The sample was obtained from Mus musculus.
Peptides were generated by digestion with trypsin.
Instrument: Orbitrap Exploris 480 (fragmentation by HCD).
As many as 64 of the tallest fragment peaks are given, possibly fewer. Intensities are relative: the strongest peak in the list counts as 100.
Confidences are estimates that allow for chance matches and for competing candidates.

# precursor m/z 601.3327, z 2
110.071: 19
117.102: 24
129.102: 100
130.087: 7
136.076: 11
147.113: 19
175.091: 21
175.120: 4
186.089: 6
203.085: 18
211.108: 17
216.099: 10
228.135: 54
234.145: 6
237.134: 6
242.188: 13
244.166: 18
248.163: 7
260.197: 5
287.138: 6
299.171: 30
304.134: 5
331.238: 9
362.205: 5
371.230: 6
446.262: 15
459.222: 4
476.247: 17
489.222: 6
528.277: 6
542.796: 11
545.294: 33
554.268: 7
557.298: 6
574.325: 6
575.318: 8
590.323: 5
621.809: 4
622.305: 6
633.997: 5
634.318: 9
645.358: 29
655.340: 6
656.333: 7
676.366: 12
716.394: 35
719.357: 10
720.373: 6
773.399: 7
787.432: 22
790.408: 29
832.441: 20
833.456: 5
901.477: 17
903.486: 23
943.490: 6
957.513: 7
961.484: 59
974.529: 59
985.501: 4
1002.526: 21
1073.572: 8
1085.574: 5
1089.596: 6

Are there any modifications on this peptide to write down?
Modifications to report: none.

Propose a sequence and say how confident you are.
1. VQALNTVNQSK - 99%

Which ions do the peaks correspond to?
y1-H2O+ 129.102, y1-NH3+ 130.087, y1+ 147.113, b2-NH3+ 211.108, b2+ 228.135, y2+ 234.145, b3+ 299.171, y3+ 362.205, y4-NH3+ 459.222, y4+ 476.247, y10-H2O++ 542.796, y5+ 575.318, y6+ 676.366, y7+ 790.408, y8+ 903.486, y9+ 974.529

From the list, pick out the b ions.
b2 and b3.

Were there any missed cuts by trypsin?
Zero missed sites.

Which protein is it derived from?
SH3 and PX domain-containing protein 2A (Sh3pxd2a, O89032), residues 924 to 934.

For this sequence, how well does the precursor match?
That is an error of +3.8 ppm, since the calculated m/z is 601.3304.